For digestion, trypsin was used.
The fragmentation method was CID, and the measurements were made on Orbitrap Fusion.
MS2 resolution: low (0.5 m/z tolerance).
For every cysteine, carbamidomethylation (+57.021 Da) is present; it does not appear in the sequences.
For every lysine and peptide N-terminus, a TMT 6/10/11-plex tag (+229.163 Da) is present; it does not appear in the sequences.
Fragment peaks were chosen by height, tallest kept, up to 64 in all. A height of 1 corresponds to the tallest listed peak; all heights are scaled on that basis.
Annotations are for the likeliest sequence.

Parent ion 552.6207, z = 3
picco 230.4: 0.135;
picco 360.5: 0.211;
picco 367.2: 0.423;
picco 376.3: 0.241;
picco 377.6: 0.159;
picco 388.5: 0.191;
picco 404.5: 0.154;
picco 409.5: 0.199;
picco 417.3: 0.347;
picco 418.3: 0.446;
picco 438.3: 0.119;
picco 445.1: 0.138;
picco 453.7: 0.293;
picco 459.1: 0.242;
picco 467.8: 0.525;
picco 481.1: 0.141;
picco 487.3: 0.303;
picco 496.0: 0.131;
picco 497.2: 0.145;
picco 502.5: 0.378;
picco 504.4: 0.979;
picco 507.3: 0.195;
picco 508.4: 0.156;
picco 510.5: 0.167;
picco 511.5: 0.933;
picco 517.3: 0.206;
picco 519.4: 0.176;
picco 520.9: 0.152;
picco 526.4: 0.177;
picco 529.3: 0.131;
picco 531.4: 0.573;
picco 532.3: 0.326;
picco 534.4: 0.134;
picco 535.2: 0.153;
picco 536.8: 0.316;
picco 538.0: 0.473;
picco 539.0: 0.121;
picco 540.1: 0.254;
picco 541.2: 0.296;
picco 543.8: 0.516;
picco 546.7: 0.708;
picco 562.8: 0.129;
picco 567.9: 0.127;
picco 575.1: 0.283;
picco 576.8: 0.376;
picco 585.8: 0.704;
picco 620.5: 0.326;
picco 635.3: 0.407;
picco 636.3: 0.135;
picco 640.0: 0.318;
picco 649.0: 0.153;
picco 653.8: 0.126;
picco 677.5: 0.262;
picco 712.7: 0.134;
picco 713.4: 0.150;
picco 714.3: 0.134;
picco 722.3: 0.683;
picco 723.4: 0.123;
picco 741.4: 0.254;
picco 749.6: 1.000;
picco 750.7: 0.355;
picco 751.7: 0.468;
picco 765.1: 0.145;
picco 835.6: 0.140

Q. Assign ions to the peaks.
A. 417.3 = y5, 504.4 = y6 +S, 635.3 = y7 +M, 722.3 = y8 +S, 835.6 = b6, 418.3 = b6^2+, 467.8 = b7^2+ +V, 511.5 = b8^2+ +S, 576.8 = b9^2+ +M, 620.5 = b10^2+ +S, 649.0 = b11^2+ +G, 677.5 = b12^2+ +G, 741.4 = b14^2+ +AG, 546.7 = parent-H2O^3+, 636.3 = y7 isotope, 723.4 = y8 isotope

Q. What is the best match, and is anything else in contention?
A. RGAFSSVSMSGGAGR
P(correct): 99%
Lower-ranked matches: none in contention

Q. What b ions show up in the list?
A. b6, b7, b8, b9, b10, b11, b12 and b14.

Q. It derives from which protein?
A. Keratin, type II cytoskeletal 4 (KRT4, P19013), residues 27 to 41.